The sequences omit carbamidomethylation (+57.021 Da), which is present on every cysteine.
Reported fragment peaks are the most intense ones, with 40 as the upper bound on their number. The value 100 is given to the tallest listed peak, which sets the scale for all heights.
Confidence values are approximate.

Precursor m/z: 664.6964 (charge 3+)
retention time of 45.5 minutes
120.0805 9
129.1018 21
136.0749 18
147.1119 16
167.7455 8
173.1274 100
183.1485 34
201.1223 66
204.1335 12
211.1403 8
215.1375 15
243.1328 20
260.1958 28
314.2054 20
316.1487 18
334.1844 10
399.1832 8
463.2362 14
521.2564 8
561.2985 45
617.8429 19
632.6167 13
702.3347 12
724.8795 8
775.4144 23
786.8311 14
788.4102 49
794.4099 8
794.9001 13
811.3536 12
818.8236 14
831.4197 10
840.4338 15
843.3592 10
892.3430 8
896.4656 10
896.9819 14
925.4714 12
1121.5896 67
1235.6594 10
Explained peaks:
ion	m/z
y1+	147.11
y2+	204.13
y5+	521.26
y8+	788.41
y9+	925.47
y9++	463.24
y11+	1121.59
y11++	561.30
y12++	617.84
y14++	724.88
y15++	775.41
y17++	896.47
b2+	201.12
b3+	314.21
y1-H2O+	129.10
y3-NH3+	316.15
y16-NH3++	831.42
a2+	173.13
LE-CO internal	215.14
LE internal	243.13
PVH internal	334.18
Proposed sequence: SLLETDVLPVHPAVSTEGK
Certainty: 0.90
Molecular formula: C88H146N22O30 | Intensity explained: 69% | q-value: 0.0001 | Precursor neutral mass: 1991.067 Da

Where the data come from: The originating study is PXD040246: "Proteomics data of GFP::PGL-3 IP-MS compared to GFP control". Sample species: Caenorhabditis elegans. Sample details: material: embryos; treatment: heat stress (26 °C); extract: GFP-Trap immunoprecipitation. Protease for the digest: trypsin. Instrument and fragmentation method: Orbitrap Exploris 480, HCD.